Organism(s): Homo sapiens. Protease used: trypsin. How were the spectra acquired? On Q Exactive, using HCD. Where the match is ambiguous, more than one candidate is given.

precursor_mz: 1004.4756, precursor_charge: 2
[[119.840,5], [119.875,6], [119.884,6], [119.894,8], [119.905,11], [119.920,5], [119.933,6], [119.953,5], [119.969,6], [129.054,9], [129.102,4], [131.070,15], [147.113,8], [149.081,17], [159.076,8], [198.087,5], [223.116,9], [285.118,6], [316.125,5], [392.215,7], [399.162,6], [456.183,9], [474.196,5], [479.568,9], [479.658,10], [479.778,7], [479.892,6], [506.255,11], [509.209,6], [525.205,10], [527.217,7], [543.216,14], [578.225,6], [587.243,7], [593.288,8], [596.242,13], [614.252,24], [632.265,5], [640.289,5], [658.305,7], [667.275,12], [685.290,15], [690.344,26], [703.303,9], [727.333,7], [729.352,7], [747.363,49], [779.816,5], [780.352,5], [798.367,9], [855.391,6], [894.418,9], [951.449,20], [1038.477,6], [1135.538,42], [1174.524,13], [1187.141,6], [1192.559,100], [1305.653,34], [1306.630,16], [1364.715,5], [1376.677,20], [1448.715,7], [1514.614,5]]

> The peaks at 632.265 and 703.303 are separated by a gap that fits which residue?
The step is 71.038; alanine (A) has residue mass 71.037 and matches it.

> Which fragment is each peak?
129.102 -> y1-H2O; 147.113 -> y1; 159.076 -> b2; 198.087 -> b3-H2O; 285.118 -> b4-H2O; 392.215 -> y4; 399.162 -> b6-H2O; 456.183 -> b7-H2O; 474.196 -> b7; 506.255 -> y6; 543.216 -> b8-H2O; 593.288 -> y7; 614.252 -> b9-H2O; 632.265 -> b9; 685.290 -> b10-H2O; 690.344 -> y8; 703.303 -> b10; 729.352 -> y9-H2O; 747.363 -> y9; 798.367 -> b11-H2O; 855.391 -> b12-H2O; 894.418 -> y10; 951.449 -> y11; 1038.477 -> y12; 1135.538 -> y13; 1192.559 -> y14; 1305.653 -> y15; 1376.677 -> y16

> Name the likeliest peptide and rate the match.
* ASGSGGGSAALGPSGFGPSGGSGTK (0.99)

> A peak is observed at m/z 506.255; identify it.
Peak at m/z 506.255, assigned y6: the last 6 residues (GGSGTK), charge 1+.